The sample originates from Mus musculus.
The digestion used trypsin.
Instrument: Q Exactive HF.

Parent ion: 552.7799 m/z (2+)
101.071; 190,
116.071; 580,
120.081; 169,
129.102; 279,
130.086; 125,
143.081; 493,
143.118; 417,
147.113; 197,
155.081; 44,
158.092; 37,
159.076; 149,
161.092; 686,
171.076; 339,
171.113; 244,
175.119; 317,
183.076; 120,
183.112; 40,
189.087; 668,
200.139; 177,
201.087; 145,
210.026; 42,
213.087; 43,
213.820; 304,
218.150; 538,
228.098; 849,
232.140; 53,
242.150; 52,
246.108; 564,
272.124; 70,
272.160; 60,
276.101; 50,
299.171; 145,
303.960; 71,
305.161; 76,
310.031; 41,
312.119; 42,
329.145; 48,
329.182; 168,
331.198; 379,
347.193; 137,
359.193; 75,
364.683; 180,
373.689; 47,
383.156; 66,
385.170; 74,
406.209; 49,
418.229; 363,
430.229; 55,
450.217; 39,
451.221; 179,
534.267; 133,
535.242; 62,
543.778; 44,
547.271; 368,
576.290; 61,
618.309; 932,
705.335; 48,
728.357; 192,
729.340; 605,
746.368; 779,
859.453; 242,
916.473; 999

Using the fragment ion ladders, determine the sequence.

Neutral mass 1103.545 Da (precursor m/z 552.7799, 2+).

y ions in order from the C-terminus, measured from water plus a proton (19.018):
y1 147.113: +128.095 = K
y2 218.150: +71.037 = A
y3 347.193: +129.043 = E
y4 418.229: +71.036 = A
y5 547.271: +129.042 = E
y6 618.309: +71.038 = A
y7 746.368: +128.059 = Q
y8 859.453: +113.085 = L/I
y9 916.473: +57.020 = G
Last y -> MH+ (whole peptide): 188.08 = a gap that may be G + M, or S + T (this step gives no order)

b series | from N-terminus | start H+ (1.007):
b2 189.087: +188.080 = a gap that may be G + M, or S + T (this step gives no order)
b3 246.108: +57.021 = G
b4 359.193: +113.085 = L/I

So far the sequence reads <gap 188.080>GLQAEAEAK, with masses in place of the unread parts. I and L are not distinguished.

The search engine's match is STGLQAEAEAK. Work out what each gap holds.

Gap 188.080 -> ST (188.080)
The whole peptide comes to 1103.546 Da, against 1103.545 measured.

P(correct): 99%
Annotated peaks: 101.071 is Imm-Q, 129.102 is y1-H2O, 130.086 is y1-NH3, 143.118 is internal-GL-CO, 147.113 is y1, 159.076 is internal-TG, 161.092 is a2, 171.076 is b2-H2O, 171.113 is internal-GL, 183.076 is internal-AE-H2O, 189.087 is b2, 200.139 is y2-H2O, 201.087 is internal-AE, 218.150 is y2, 228.098 is b3-H2O, 242.150 is internal-LQ, 246.108 is b3, 272.124 is internal-AEA, 272.160 is internal-TGL, 299.171 is internal-GLQ, 329.145 is internal-QAE, 329.182 is y3-H2O, 331.198 is a4, 347.193 is y3, 359.193 is b4, 364.683 is y7-H2O^2, 373.689 is y7^2, 418.229 is y4, 430.229 is y8^2, 543.778 is prec-H2O^2, 547.271 is y5, 618.309 is y6, 728.357 is y7-H2O, 729.340 is y7-NH3, 746.368 is y7, 859.453 is y8, 916.473 is y9